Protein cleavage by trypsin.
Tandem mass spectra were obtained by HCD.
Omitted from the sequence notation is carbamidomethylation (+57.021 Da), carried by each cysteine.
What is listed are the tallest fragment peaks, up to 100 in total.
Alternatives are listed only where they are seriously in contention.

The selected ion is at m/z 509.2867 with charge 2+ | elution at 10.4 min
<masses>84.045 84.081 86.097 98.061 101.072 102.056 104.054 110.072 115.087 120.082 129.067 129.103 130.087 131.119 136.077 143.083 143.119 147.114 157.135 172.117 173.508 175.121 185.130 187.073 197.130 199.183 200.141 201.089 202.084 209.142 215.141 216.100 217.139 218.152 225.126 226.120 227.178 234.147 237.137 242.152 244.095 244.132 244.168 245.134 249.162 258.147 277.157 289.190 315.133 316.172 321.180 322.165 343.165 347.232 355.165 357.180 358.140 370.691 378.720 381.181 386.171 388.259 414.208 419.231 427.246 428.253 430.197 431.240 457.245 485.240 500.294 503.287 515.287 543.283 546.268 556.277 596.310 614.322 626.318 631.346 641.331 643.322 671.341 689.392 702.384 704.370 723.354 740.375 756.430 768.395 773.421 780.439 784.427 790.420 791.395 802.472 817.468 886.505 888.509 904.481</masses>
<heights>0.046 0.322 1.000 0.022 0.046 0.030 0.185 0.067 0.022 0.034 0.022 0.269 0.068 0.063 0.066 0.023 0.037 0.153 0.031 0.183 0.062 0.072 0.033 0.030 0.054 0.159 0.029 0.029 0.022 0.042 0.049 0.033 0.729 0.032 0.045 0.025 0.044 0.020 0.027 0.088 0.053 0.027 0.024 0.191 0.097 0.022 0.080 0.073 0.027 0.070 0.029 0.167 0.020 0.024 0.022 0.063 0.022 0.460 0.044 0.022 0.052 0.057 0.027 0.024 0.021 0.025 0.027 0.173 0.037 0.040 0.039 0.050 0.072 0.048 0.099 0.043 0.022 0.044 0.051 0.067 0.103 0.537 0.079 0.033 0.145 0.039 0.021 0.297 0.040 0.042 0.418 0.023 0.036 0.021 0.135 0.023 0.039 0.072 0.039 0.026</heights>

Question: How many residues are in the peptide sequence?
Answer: The peptide has 9 residues.

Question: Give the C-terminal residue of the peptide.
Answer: Lysine, symbol K.

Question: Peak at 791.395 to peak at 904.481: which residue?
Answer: gap=113.086; residue=leucine or isoleucine (L/I); residue mass=113.084

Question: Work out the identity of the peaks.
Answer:
84.045,immonium Q-NH3
84.081,immonium K-NH3
86.097,immonium L/I
101.072,immonium Q
129.103,y1-H2O
130.087,y1-NH3
147.114,y1
199.183,a2
227.178,b2
234.147,y2
321.180,y3
756.430,a7
784.427,b7
791.395,y7
904.481,y8

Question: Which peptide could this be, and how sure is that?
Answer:
1. LLNDQISSK: 98%

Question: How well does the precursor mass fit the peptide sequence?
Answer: Calculated m/z 509.2824 implies an error of +8.5 ppm.

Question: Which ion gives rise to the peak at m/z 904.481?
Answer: At m/z 904.481: y8, corresponding to the last 8 residues (LNDQISSK), charge 1+.

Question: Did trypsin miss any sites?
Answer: Count: 0.

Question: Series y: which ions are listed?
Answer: y1, y2, y3, y7 and y8.